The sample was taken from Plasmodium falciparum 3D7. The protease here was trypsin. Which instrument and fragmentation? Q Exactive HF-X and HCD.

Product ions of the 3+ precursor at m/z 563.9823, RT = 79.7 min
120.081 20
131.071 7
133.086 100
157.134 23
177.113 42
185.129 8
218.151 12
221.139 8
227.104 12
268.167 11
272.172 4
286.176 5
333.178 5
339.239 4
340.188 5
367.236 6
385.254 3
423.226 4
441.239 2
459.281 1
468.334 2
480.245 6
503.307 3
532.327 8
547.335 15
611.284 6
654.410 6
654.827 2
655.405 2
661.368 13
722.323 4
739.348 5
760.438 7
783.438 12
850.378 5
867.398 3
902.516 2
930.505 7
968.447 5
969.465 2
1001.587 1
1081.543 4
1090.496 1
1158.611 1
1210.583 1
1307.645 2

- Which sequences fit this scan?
  RVLVADEFVEFLPR (0.99)

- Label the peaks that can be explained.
    120.081 imm(F)
  272.172 y2+
  385.254 y3+
  468.334 b4+
  532.327 y4+
  661.368 y5+
  760.438 y6+
  783.438 b7+
  902.516 a8+
  930.505 b8+
  1158.611 b10+
Apparently also in the isolation window: ALTVPELTQQMFDAK/3 at m/z 564.63, with b2+ 185.129, y2+ 218.151, b3+ 286.176, y3+ 333.178, y4+ 480.245, y5+ 611.284, y6+ 739.348, y8+ 968.447, y9+ 1081.543, y10+ 1210.583